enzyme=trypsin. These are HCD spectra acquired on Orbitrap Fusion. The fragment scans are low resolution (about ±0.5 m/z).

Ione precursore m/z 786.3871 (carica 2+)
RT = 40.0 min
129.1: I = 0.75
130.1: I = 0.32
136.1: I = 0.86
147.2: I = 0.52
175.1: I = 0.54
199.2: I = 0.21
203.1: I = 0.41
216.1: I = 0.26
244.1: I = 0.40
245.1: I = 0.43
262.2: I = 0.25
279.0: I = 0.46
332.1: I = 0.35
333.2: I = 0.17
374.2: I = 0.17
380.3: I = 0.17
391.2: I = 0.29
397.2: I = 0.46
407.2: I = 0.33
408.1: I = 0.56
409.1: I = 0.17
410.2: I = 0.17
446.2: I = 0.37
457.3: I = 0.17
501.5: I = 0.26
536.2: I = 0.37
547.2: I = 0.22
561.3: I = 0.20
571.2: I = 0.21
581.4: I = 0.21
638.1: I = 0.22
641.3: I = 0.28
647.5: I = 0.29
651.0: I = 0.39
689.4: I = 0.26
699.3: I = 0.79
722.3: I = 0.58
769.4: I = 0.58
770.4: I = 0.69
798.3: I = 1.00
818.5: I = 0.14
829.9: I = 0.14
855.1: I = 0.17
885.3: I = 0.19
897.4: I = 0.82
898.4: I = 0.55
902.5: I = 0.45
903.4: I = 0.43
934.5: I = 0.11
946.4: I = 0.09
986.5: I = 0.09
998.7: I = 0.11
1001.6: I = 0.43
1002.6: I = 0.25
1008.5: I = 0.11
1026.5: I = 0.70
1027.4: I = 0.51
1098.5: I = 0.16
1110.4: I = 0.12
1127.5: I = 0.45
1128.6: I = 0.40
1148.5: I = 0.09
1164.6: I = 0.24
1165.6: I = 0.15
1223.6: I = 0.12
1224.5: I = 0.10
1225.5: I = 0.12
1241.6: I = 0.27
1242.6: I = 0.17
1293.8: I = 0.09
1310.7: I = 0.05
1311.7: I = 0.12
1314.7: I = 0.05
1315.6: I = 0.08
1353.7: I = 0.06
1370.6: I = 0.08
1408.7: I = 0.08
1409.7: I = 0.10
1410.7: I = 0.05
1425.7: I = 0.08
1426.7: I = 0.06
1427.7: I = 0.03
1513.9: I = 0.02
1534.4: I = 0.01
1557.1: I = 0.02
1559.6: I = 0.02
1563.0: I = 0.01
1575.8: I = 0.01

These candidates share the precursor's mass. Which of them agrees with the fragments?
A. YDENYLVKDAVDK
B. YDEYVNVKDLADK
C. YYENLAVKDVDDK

YDEYVNVKDLADK, candidate B.

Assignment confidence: 99%
Marked peaks: 129.1 (y1-H2O), 408.1 (b3), 147.2 (y1), 279.0 (b2), 902.5 (y8), 245.1 (y2-NH3), 1001.6 (y9), 244.1 (y2-H2O), 446.2 (y4), 647.5 (y11^2+), 689.4 (y6), 501.5 (y9^2+), 1002.6 (y9 isotope), 262.2 (y2), 1164.6 (y10), 571.2 (b4), 561.3 (y5), 409.1 (b3 isotope), 333.2 (y3), 380.3 (a3), 1098.5 (a9), 1165.6 (y10 isotope), 1293.8 (y11), 1425.7 (b12), 1426.7 (b12 isotope), 1310.7 (b11)